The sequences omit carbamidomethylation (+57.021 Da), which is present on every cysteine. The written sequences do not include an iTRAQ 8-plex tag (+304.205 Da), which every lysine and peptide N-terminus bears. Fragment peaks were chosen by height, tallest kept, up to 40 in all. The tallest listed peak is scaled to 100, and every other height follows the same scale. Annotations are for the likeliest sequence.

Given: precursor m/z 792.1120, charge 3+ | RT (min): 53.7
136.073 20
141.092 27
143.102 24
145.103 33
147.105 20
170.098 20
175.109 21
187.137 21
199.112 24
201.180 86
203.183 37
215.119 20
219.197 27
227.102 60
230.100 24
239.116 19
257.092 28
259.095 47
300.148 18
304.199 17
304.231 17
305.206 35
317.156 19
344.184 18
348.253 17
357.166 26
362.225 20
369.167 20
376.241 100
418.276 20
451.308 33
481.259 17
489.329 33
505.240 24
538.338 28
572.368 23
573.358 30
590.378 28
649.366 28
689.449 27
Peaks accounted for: 649.37 = b3+
Candidate: WGTDEEKFITILGTR, tentative
Measured neutral mass: 2373.314 Da

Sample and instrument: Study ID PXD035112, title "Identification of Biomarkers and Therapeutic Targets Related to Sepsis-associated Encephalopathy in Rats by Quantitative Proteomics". The sample was obtained from Rattus norvegicus. The sample: strain: Sprague-Dawley; material: whole brain tissue; time: 24 h after surgery; mixed groups: cecal ligation and puncture sepsis and sham surgery. The protease here was trypsin. Instrument used: TripleTOF 5600.